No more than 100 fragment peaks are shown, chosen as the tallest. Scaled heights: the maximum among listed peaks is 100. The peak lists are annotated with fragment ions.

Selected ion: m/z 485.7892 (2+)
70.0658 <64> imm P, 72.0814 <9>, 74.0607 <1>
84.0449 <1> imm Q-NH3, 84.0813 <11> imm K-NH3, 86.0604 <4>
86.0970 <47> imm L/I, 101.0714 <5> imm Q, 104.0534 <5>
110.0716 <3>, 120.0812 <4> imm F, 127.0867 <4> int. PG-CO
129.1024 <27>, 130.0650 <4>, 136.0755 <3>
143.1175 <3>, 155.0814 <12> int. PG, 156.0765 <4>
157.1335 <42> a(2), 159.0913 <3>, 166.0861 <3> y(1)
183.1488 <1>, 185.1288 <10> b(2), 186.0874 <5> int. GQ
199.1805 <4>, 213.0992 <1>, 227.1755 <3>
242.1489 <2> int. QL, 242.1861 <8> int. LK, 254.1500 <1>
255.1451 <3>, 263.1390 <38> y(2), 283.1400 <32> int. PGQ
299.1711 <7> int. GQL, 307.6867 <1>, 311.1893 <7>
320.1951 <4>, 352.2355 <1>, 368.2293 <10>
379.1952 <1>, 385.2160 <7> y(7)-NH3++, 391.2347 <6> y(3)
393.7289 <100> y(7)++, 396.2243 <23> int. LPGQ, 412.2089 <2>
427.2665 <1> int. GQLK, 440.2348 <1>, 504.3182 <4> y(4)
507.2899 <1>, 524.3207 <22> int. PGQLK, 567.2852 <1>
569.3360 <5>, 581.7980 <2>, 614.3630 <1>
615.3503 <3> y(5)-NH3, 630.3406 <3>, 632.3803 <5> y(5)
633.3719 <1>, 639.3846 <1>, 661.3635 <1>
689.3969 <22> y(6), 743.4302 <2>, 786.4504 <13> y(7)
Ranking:
1) ALPGQLKPF 99%
Monoisotopic mass: 969.5648 Da | Precursor error: -0.9 ppm | Explained intensity: 80% | From protein: Glutathione S-transferase P (GSTP1, P09211) | Location: 122-130 | Species: Homo sapiens | Measured neutral mass: 969.564 Da

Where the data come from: Source organism: Homo sapiens. Conditions of this sample: material: lung tissue; clinical group: lung adenocarcinoma tumor; method: nanoLC-MS/MS, Q Exactive Plus, data-dependent, label-free. The fragmentation method was HCD.